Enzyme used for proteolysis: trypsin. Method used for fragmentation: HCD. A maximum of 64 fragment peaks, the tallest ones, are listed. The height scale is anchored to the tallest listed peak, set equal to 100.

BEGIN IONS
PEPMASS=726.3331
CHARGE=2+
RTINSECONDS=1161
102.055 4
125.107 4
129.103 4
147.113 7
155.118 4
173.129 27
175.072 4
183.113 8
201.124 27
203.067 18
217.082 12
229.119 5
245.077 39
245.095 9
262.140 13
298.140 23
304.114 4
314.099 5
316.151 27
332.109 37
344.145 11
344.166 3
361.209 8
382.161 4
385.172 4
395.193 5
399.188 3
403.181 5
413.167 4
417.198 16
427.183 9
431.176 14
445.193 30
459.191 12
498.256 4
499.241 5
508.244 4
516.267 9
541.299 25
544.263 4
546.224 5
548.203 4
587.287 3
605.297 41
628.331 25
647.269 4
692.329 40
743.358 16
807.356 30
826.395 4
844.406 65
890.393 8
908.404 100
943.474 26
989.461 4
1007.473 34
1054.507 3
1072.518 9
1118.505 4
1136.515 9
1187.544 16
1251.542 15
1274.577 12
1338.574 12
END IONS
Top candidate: LSDEVTDSPM[+15.9949]VDK
Chance of being right: 0.99
Elemental formula: C59H98N14O26S
Theoretical neutral mass: 1450.6497 Da
Error: +1.3 ppm
Matched intensity: 94%
Bonds covered: 12 of 12
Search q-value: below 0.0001
Measured neutral mass: 1450.652 Da
Residues the ladder does not order: none
Peak identities: 102.055 immonium E, 129.103 y(1)-H2O, 147.113 y(1), 173.129 a(2), 175.072 int(SD-CO), 183.113 b(2)-H2O, 201.124 b(2), 203.067 int(SD), 217.082 int(TD), 229.119 int(EV), 245.077 int(DE), 245.095 int(PM[+15.9949]), 262.140 y(2), 298.140 b(3)-H2O, 304.114 int(TDS), 314.099 int(SDE-H2O), 316.151 b(3), 332.109 int(SDE), 344.145 int(DEV), 344.166 int(PM[+15.9949]V), 361.209 y(3), 403.181 int(VTDS), 417.198 a(4), 427.183 b(4)-H2O, 431.176 int(SDEV), 445.193 b(4), 459.191 int(PM[+15.9949]VD), 508.244 y(4), 516.267 a(5), 541.299 y(5)-CH4SO, 544.263 b(5), 587.287 y(5)-H2O, 605.297 y(5), 628.331 y(6)-CH4SO, 692.329 y(6), 743.358 y(7)-CH4SO, 807.356 y(7), 844.406 y(8)-CH4SO, 890.393 y(8)-H2O, 908.404 y(8), 943.474 y(9)-CH4SO, 989.461 y(9)-H2O, 1007.473 y(9), 1072.518 y(10)-CH4SO, 1118.505 y(10)-H2O, 1136.515 y(10), 1187.544 y(11)-CH4SO, 1251.542 y(11), 1274.577 y(12)-CH4SO, 1338.574 y(12)